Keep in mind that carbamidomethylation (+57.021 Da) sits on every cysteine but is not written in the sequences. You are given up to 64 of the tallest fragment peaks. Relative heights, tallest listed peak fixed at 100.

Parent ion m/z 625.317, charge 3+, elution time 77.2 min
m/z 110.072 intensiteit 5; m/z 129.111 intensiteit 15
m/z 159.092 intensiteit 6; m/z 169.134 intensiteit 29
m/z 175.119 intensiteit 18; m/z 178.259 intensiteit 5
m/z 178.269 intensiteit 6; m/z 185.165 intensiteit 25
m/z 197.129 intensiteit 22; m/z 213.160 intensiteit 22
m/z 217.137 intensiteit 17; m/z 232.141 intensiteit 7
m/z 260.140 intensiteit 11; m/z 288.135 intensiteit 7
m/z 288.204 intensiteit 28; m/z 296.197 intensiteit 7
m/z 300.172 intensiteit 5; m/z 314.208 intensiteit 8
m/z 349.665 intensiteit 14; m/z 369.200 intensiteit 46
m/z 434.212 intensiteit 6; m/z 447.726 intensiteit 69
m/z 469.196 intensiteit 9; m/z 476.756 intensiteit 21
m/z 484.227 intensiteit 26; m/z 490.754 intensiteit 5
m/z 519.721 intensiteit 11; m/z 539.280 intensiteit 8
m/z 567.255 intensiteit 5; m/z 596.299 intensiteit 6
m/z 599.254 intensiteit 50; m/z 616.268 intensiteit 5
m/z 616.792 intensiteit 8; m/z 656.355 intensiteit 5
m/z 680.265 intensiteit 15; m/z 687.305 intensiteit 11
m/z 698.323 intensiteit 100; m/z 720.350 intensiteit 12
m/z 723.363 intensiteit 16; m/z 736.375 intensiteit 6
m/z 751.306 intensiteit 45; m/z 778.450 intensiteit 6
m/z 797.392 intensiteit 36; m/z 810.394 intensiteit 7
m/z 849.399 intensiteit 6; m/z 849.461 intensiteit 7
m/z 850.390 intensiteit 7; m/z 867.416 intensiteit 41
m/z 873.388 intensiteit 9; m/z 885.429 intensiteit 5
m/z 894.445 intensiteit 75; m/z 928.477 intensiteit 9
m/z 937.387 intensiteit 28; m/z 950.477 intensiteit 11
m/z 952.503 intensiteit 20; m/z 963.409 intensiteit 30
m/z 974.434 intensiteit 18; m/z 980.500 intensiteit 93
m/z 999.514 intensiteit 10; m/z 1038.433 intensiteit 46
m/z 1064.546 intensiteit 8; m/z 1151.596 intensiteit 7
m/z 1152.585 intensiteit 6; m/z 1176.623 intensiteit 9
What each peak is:
  175.119 y1
  232.141 y2
  369.200 y3
  484.227 y4
  599.254 y5
  698.323 y6
  349.665 y6 2+
  797.392 y7
  894.445 y8
  447.726 y8 2+
  1064.546 y10
  723.363 b6
  810.394 b7
  867.416 b8
  434.212 b8 2+
  980.500 b9
  490.754 b9 2+
  539.280 b10 2+
  1176.623 b11
  849.399 b8-H2O
  850.390 b8-NH3
  217.137 a2
  952.503 a9
  169.134 int(PV-CO)
  197.129 int(PV)
  296.197 int(PVV)
  110.072 Imm-H
Hits: {"MLQNHVSGLPVVDDHGR": "99%"}
Elemental formula: C79H128N26O25S
Theoretical neutral mass: 1872.9265 Da
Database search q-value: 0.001
Protein: Hypothetical conserved protein (RHE_PF00490, Q2JYF6)
Location: 27-43

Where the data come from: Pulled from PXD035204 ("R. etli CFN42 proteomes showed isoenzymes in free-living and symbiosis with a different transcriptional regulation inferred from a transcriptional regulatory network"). The sample originates from Rhizobium etli CFN 42. Conditions of this sample: strain: CFN42; material: free-living cells; setting: free-living culture; time: 6 h growth; medium: minimal medium with ammonium chloride and succinate. Enzyme used for proteolysis: trypsin. Spectra from LTQ, fragmentation method HCD.